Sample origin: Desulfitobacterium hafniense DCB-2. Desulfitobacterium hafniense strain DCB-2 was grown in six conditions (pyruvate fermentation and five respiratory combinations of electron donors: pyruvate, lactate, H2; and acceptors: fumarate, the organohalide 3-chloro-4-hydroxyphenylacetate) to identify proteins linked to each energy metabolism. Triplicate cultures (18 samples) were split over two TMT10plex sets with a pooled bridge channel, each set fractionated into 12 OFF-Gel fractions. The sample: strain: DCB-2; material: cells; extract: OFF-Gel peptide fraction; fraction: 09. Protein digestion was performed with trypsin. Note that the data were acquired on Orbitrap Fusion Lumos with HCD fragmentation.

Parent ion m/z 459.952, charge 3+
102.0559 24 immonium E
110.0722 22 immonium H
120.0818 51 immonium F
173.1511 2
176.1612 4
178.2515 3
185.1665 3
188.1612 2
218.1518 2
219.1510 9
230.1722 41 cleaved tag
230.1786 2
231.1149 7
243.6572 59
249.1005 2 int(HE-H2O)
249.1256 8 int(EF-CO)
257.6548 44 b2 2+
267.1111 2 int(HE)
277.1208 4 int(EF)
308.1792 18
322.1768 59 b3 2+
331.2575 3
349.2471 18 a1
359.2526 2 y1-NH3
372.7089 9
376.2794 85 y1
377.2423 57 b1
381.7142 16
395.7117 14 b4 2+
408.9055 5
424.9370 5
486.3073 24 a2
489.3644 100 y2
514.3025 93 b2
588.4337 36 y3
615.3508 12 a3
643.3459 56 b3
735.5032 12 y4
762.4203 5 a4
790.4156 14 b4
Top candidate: (tmt)-FHEFVIK(tmt)
Confidence: near certain, 99%
Modified residues: a TMT 6/10/11-plex tag on the N-terminus and a TMT 6/10/11-plex tag on K7
Theoretical neutral mass: 1376.8222 Da
Share of listed intensity explained: 84%
Species: Desulfitobacterium hafniense
Measured neutral mass: 1376.834 Da
Order not fixed by the main ion series: none